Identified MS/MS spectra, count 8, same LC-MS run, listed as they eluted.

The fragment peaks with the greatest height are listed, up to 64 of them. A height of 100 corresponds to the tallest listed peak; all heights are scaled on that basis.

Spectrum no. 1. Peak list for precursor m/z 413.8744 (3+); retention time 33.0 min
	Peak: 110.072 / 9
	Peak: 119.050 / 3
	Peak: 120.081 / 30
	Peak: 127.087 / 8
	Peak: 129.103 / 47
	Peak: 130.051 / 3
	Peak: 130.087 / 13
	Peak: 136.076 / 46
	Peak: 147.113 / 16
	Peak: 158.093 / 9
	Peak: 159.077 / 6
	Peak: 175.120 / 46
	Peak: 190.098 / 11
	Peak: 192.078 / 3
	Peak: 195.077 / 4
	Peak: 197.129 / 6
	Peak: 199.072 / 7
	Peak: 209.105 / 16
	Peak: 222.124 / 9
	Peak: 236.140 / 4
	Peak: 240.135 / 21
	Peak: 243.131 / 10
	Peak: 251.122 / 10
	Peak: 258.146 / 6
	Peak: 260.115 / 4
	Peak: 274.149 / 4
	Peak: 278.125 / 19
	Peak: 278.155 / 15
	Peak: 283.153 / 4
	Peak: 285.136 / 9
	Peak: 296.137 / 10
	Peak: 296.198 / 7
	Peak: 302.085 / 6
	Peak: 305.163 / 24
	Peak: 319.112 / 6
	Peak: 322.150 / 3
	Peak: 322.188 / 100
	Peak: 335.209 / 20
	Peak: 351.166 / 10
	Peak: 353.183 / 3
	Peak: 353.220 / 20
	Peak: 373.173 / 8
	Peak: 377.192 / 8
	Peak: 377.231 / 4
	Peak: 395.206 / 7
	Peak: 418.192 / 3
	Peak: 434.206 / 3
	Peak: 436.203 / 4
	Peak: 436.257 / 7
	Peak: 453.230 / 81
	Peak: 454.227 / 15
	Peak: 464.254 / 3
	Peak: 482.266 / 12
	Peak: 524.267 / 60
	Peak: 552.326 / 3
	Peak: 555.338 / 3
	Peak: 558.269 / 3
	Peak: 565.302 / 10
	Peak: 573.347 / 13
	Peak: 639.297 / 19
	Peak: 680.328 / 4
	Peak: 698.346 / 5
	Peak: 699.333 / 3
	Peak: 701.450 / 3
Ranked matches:
1. Q[+0.9840]KLETDAMFR - 0.99
Peak assignments: imm F 120.081; y1-17 158.093; y1 175.120; b2-18 240.135; b2 258.146; y2-17 305.163; y2 322.188; b3-18 353.220; y3-17 436.203; y3 453.230; b4-18 482.266; y4 524.267; y5 639.297

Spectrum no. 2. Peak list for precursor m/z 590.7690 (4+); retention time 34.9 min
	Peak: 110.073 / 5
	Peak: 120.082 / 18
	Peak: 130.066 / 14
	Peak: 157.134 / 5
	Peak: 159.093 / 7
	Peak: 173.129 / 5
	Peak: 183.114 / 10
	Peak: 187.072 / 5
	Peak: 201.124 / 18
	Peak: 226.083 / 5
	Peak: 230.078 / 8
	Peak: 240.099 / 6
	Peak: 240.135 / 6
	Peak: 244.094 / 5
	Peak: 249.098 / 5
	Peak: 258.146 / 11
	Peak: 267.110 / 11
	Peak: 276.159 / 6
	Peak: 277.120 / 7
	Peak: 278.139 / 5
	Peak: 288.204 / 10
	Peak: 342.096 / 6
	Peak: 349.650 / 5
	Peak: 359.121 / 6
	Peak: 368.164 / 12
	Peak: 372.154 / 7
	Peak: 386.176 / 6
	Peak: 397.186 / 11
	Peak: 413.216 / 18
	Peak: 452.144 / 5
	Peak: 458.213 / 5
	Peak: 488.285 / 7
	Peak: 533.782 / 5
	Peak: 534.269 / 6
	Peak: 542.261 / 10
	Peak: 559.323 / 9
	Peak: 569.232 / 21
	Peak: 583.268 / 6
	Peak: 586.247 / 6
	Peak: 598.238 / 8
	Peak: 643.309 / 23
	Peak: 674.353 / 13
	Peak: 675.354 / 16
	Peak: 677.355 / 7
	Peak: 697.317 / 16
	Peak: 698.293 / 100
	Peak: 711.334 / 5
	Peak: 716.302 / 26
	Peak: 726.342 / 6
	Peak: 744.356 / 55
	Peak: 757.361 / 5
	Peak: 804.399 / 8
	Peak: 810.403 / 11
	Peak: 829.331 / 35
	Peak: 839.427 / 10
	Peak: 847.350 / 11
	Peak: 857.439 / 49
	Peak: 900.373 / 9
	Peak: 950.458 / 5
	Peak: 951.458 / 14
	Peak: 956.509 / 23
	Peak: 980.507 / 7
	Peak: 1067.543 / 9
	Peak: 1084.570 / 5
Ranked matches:
1. EERWDMADNEQVLTTEHEK - 0.99
Peak assignments: imm H 110.073; imm W 159.093; internal AD 187.072; internal NE-18 226.083; internal DN 230.078; internal NE 244.094; internal EH-18 249.098; y2-18 258.146; internal EH 267.110; y2 276.159; b5-18^2+ 349.650; internal DNE 359.121; internal NEQ 372.154; b3-18 397.186; y3 413.216; y9-18^2+ 533.782; y9-17^2+ 534.269; y4 542.261; b4-18 583.268; y5 643.309; b5-18 698.293; b5 716.302; y6-18 726.342; y6 744.356; y13^2+ 757.361; b6-18 829.331; y7-18 839.427; b6 847.350; y7 857.439; b7-18 900.373; y8 956.509; y9-17 1067.543; y9 1084.570

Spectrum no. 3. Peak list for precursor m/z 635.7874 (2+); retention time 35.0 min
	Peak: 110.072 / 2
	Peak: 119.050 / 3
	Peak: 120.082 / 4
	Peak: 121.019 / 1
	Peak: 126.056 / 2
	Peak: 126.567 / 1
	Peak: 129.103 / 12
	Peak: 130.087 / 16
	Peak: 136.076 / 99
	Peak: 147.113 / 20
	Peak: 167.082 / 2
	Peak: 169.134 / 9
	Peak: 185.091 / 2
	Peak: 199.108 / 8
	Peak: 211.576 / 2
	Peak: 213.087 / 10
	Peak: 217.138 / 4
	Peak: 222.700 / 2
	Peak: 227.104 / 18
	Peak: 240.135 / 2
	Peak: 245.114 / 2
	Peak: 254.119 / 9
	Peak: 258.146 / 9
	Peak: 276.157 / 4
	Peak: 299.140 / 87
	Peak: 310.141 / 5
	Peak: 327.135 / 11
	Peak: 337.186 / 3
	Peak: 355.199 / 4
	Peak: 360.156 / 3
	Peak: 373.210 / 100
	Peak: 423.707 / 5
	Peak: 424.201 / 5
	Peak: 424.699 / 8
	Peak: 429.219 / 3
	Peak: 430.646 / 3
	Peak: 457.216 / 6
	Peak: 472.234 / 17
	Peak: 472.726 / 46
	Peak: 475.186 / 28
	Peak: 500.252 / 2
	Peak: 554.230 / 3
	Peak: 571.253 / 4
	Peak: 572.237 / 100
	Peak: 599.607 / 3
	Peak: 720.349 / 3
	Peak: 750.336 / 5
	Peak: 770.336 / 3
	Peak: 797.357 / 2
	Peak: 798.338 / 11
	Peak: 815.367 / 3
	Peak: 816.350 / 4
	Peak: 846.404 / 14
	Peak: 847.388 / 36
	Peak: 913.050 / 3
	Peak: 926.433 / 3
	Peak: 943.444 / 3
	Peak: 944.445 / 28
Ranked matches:
1. YYPPDFN[+0.9840]PEK - 0.99
Peak assignments: imm F 120.082; y1-18 129.103; y1-17 130.087; imm Y 136.076; y1 147.113; internal PD-28 185.091; internal PE-28 199.108; internal PD 213.087; internal PE 227.104; y2-18 258.146; y2 276.157; a2 299.140; internal PPD 310.141; b2 327.135; y3-18 355.199; internal PDF 360.156; y3 373.210; y7^2+ 424.201; y8^2+ 472.726; internal PDFN[+0.9840] 475.186; internal PPDFN[+0.9840] 572.237; y6 750.336; y7 847.388; y8-18 926.433; y8 944.445

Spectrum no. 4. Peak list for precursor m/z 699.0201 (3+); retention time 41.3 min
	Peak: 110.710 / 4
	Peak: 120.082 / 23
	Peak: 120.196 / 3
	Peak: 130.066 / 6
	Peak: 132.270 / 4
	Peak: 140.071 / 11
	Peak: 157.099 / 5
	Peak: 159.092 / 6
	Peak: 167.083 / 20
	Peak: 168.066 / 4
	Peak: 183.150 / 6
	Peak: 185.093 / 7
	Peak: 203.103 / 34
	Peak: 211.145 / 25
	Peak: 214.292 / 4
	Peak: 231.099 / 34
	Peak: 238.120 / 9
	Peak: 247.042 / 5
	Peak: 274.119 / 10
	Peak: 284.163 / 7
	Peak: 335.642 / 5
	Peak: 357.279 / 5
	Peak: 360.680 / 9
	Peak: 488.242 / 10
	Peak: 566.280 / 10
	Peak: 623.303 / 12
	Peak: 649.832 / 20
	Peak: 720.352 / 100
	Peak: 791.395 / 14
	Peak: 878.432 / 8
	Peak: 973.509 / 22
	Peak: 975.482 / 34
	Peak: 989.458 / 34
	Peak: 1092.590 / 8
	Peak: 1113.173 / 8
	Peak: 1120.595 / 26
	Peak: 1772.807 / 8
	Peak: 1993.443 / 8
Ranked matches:
1. TEIISRSWFPSAPGSASSSK - 0.90
Peak assignments: imm F 120.082; internal PS-28 157.099; imm W 159.092; internal PS-18 167.083; internal PS 185.093; a2 203.103; b2 231.099; internal SW 274.119; y8^2+ 360.680; y11^2+ 488.242; y6 566.280; y7 623.303; y8 720.352; y9 791.395; y10 878.432; b8 973.509; y11 975.482; a9 1092.590; b9 1120.595

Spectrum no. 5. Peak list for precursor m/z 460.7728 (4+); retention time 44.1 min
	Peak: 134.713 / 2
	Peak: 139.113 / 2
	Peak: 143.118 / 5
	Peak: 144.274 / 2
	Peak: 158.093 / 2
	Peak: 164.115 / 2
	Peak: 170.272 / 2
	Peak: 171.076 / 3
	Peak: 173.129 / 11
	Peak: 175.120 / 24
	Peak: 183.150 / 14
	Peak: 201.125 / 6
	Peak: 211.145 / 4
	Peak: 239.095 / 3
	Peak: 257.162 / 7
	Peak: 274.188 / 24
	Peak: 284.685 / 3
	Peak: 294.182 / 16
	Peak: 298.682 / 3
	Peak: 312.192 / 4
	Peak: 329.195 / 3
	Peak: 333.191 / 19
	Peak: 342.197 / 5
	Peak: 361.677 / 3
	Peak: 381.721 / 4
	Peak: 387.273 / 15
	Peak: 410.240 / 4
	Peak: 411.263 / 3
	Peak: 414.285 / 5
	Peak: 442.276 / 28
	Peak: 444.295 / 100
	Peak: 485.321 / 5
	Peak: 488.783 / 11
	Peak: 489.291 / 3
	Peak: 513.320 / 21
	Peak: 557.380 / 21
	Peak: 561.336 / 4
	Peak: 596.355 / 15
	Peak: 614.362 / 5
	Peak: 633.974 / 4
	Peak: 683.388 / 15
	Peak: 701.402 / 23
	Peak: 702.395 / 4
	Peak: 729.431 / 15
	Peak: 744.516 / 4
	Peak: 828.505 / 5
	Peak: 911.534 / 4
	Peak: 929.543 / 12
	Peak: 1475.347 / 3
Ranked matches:
1. RTALATSPITVGDLGIVR - 0.99
Peak assignments: y1-17 158.093; internal TV-28 173.129; y1 175.120; internal PI-28 183.150; internal TV 201.125; internal PI 211.145; b5^2+ 257.162; y2 274.188; internal PIT-18 294.182; b6-18^2+ 298.682; internal PIT 312.192; b3 329.195; b7-18^2+ 342.197; y3 387.273; internal PITV 411.263; a4 414.285; b4 442.276; y4 444.295; a5 485.321; b5 513.320; y5 557.380; y11-18^2+ 561.336; b6-18 596.355; b6 614.362; b7-18 683.388; b7 701.402; y7 729.431; y8 828.505; b9 911.534; y9 929.543

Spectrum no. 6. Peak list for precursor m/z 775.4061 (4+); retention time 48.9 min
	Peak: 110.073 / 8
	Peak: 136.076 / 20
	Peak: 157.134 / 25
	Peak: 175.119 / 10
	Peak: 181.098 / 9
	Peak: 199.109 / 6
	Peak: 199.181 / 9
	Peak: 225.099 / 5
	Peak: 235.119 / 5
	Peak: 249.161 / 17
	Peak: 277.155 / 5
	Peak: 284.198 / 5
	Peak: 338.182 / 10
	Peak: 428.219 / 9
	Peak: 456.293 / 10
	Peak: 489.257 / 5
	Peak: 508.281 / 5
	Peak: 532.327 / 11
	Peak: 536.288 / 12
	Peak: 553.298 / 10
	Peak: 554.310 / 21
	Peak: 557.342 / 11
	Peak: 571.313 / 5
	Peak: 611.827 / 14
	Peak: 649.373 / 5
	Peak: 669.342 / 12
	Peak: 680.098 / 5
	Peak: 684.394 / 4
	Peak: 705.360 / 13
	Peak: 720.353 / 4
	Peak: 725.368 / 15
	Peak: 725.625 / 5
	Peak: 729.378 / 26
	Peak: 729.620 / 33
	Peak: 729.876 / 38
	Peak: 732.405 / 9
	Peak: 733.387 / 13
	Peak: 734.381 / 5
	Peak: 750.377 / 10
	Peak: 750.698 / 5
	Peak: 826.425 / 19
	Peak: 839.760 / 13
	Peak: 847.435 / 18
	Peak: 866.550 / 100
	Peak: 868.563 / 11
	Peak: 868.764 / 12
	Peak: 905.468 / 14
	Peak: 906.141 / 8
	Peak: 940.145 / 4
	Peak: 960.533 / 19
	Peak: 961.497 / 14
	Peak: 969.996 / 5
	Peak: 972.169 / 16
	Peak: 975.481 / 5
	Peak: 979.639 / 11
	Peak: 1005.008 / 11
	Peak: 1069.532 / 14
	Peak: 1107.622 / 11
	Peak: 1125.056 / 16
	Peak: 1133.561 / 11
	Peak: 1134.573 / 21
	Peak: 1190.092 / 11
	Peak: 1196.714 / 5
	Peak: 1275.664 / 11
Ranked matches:
1. ALPTLSHIQEAQSAWKDDFALNSMLRR - 0.99
Peak assignments: imm H 110.073; a2 157.134; y1 175.119; internal LSH 338.182; y12^3+ 489.257; internal PTLSH 536.288; y9^2+ 554.310; y10^2+ 611.827; internal PTLSHI 649.373; y11^2+ 669.342; y25^4+ 729.378; y12^2+ 733.387; y13^2+ 826.425; y15^2+ 905.468; y23^3+ 906.141; y8 960.533; y25^3+ 972.169; b26^3+ 975.481; y17^2+ 1005.008; y18^2+ 1069.532; y9 1107.622; y19-17^2+ 1125.056; y19^2+ 1133.561; y20^2+ 1190.092

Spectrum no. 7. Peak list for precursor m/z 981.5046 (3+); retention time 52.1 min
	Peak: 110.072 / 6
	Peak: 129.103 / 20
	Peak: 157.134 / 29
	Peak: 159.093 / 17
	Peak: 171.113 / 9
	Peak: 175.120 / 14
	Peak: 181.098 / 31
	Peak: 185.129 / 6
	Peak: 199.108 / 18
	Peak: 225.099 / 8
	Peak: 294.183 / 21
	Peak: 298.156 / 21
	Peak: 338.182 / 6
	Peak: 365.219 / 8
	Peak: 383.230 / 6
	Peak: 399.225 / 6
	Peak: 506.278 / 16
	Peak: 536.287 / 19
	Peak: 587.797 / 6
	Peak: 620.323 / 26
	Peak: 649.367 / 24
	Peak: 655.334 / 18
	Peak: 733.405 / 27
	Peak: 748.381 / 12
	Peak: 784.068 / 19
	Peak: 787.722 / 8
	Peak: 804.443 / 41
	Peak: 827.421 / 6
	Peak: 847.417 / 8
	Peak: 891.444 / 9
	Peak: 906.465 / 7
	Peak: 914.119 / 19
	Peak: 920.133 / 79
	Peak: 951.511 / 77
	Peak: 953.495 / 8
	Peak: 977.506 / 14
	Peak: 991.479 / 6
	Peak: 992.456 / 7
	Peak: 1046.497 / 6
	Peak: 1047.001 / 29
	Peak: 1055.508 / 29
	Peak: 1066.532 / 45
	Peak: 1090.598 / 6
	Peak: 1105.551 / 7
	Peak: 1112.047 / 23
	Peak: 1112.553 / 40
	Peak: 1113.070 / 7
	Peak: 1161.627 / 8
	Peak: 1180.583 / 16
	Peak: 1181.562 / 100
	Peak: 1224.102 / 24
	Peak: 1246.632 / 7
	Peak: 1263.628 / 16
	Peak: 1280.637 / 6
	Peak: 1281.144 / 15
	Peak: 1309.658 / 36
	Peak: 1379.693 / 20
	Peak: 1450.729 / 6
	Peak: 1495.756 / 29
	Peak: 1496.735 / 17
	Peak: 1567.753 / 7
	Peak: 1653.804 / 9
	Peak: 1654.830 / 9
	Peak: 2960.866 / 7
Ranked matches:
1. ALPTLSHIQEAQSAWKDDFALNSMLR - 0.99
Peak assignments: imm H 110.072; a2 157.134; imm W 159.093; internal PT-28 171.113; y1 175.120; internal PT-18 181.098; b2 185.129; internal PT 199.108; internal SH 225.099; internal LSH 338.182; b4-18 365.219; b4 383.230; internal PTLS 399.225; y4 506.278; internal PTLSH 536.287; y5 620.323; internal PTLSHI 649.367; y11^2+ 655.334; y6 733.405; y12^2+ 748.381; y7 804.443; y14^2+ 827.421; y15^2+ 891.444; y24^3+ 920.133; y8 951.511; y17^2+ 991.479; y18-18^2+ 1046.497; y18-17^2+ 1047.001; y18^2+ 1055.508; y9 1066.532; b10 1090.598; b20^2+ 1105.551; y19^2+ 1112.047; y19^2+ M+1 1112.553; b11 1161.627; y20^2+ 1180.583; y10 1181.562; y21^2+ 1224.102; y22^2+ 1280.637; y22^2+ M+1 1281.144; y11 1309.658; y24^2+ 1379.693; y12 1495.756; y14 1653.804

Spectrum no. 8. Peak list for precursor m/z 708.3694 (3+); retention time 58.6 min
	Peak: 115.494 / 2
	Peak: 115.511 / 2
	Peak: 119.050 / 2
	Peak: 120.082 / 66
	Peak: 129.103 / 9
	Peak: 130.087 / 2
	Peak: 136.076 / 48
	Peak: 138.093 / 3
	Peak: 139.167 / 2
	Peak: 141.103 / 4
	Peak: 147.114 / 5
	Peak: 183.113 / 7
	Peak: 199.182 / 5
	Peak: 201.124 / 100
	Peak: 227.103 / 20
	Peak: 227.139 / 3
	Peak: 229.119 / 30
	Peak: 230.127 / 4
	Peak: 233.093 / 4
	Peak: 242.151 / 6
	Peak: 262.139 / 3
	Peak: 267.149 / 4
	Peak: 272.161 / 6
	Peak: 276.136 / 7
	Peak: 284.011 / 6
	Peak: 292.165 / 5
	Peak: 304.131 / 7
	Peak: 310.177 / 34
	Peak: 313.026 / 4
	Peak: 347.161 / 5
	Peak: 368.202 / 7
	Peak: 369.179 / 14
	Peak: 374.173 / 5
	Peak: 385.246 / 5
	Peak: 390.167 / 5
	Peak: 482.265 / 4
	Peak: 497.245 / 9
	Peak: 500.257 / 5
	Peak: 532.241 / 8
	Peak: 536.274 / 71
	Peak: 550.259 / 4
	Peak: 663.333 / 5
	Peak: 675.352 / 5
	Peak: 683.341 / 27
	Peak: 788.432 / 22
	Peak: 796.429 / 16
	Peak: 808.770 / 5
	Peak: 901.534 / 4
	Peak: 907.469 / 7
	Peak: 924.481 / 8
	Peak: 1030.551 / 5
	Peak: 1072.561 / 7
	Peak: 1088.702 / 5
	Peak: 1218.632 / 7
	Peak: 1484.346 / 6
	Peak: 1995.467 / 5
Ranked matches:
1. DLYSALIQFFQIFPEYK as its M+1 isotope - 0.90
Peak assignments: imm F 120.082; y1-18 129.103; y1-17 130.087; imm Y 136.076; y1 147.114; a2 201.124; internal PE 227.103; b2 229.119; internal IQ 242.151; internal SAL 272.161; internal QF 276.136; y2-18 292.165; y2 310.177; b3-18 374.173; internal SALI 385.246; internal PEY 390.167; b5-18 532.241; y4 536.274; b5 550.259; b6 663.333; y5 683.341; y6 796.429; y7-17 907.469; y7 924.481; y9 1218.632

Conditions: The sample originates from Homo sapiens. Digestion: trypsin. Fragmentation = HCD.